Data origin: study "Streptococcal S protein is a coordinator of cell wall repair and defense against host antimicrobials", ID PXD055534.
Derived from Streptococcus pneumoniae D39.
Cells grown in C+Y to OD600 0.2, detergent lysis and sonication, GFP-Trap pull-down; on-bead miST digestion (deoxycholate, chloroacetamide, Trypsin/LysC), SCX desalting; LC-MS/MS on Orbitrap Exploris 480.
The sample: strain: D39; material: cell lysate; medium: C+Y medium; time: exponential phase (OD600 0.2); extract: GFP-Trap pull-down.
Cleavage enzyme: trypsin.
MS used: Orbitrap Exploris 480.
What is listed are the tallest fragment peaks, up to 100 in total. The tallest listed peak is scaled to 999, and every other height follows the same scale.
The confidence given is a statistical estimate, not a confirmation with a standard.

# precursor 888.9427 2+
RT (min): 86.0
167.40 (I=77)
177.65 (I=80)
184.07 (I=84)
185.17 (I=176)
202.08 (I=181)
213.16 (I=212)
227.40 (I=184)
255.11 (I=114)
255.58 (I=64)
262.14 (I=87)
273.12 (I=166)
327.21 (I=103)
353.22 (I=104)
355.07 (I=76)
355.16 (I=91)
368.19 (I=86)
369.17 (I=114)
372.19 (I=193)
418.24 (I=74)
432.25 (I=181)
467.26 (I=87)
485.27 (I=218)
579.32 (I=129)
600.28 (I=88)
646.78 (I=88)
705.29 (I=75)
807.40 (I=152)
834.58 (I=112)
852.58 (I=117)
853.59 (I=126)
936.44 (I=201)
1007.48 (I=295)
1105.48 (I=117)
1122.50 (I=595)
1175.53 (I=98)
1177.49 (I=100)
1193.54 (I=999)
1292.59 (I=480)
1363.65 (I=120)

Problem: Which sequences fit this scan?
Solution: VLNSAVAN[+0.9840]AENNFGLDK (99%)

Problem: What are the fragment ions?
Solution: NS-18 internal at 184.07 | a2 at 185.17 | NS internal at 202.08 | b2 at 213.16 | NSA-18 internal at 255.11 | y2 at 262.14 | NSA internal at 273.12 | b3 at 327.21 | NSAV internal at 372.19 | y4 at 432.25 | b5-18 at 467.26 | b5 at 485.27 | y5 at 579.32 | y7 at 807.40 | y8 at 936.44 | y9 at 1007.48 | y10-17 at 1105.48 | y10 at 1122.50 | y11-18 at 1175.53 | y11 at 1193.54 | y13 at 1363.65

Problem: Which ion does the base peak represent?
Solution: m/z 1193.54 is y11: the last 11 residues (ANAENNFGLDK), charge 1+.

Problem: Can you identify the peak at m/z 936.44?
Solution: mz=936.44; ion=y8; description=the last 8 residues (ENNFGLDK), charge 1+

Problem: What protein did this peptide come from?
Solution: Large ribosomal subunit protein uL22 (rplV, Q04MN1), residues 54 to 70.

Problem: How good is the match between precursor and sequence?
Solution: Against the calculated m/z of 888.9418, the error is +1.0 ppm.